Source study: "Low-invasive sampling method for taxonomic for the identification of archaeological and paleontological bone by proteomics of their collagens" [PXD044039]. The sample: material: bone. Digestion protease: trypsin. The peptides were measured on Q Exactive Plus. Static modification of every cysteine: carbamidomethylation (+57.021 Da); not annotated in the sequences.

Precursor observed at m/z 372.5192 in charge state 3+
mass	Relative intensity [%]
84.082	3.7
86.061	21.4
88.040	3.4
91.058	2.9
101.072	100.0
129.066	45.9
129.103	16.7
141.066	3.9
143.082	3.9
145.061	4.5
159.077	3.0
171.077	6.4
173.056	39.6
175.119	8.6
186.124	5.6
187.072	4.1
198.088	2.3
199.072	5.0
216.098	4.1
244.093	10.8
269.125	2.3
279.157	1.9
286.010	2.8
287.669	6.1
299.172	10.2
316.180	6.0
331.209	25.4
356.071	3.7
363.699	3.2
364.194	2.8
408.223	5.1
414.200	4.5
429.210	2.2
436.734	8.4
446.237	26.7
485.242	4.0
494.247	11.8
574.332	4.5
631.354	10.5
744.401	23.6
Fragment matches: y1 175.12 | y3 331.21 | y4 446.24 | y5 574.33 | y5++ 287.67 | y6 631.35 | y6++ 316.18 | y7 744.40 | y8++ 408.22 | y9++ 436.73 | y10++ 494.25 | b2 129.07 | b3 244.09 | y4-NH3 429.21 | y5-NH3++ 279.16 | y7-H2O++ 363.70 | y7-NH3++ 364.19 | y10-H2O++ 485.24 | a2 101.07 | a3 216.10 | P[Oxidation]G-CO internal 143.08 | DG-CO internal 145.06 | AD-CO internal 159.08 | P[Oxidation]G internal 171.08 | DG internal 173.06 | GK internal 186.12 | AD internal 187.07 | P[Oxidation]GK internal 299.17 | P[Oxidation]GKD internal 414.20 | immonium K-NH3 84.08 | immonium D 88.04
Peptide matches:
- GADGAP[Oxidation]GKDGVR	low
- GADGSPGKDGVR	very low
Another sequence also explains some of the peaks.